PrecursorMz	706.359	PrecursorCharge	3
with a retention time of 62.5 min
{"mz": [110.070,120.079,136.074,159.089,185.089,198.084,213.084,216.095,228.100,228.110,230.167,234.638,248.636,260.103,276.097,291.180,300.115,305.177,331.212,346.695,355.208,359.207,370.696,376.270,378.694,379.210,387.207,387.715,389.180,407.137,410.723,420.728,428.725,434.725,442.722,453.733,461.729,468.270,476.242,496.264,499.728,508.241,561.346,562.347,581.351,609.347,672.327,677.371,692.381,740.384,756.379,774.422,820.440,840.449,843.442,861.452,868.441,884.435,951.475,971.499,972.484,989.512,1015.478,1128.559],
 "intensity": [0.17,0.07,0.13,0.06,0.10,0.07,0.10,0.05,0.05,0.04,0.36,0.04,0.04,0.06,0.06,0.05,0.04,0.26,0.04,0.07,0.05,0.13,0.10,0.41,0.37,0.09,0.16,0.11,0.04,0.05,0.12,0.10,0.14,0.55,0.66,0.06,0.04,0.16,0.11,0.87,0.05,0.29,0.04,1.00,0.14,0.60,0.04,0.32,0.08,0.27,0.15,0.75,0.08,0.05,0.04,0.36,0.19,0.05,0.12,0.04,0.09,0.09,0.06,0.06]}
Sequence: [+229.1629]-EHIMQM[+15.9949]LQSPDWK[+229.1629], more likely than not; [+229.1629]-EHIM[+15.9949]QMLQSPDWK[+229.1629], less likely
Organism: Mus musculus
Explained peaks (best match): [(562.35, "y2"), (496.26, "b2"), (774.42, "y4"), (609.35, "b3"), (434.73, "b5++"), (376.27, "y1"), (861.45, "y5"), (230.17, "whole tag"), (677.37, "y3"), (508.24, "b6++"), (740.38, "b4"), (305.18, "b3++"), (868.44, "b5"), (110.07, "immonium H"), (468.27, "a2"), (581.35, "a3"), (359.21, "b1"), (951.48, "b6-CH4SO"), (387.72, "y4++"), (213.08, "internal-PD"), (185.09, "internal-SP"), (370.70, "b4++"), (989.51, "y6"), (972.48, "y6-NH3"), (198.08, "internal-QS-H2O"), (1128.56, "b7"), (159.09, "immonium W"), (1015.48, "b6"), (260.10, "internal-MQ"), (276.10, "internal-QM[+15.9949]"), (216.10, "internal-QS"), (407.14, "internal-MQM[+15.9949]"), (840.45, "a5"), (499.73, "b6-NH3++"), (248.64, "b2++"), (672.33, "b9++"), (971.50, "y6-H2O"), (300.12, "internal-SPD"), (389.18, "internal-QM[+15.9949]L"), (843.44, "y5-H2O"), (331.21, "a1")]

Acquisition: Organism: Mus musculus. Conditions of this sample: run type: fraction series; material: striatum; mixed conditions: vehicle + L-dopa and sitagliptin + L-dopa; fraction: fraction 09. The digest was prepared with trypsin. Acquisition: HCD on Orbitrap Exploris 240.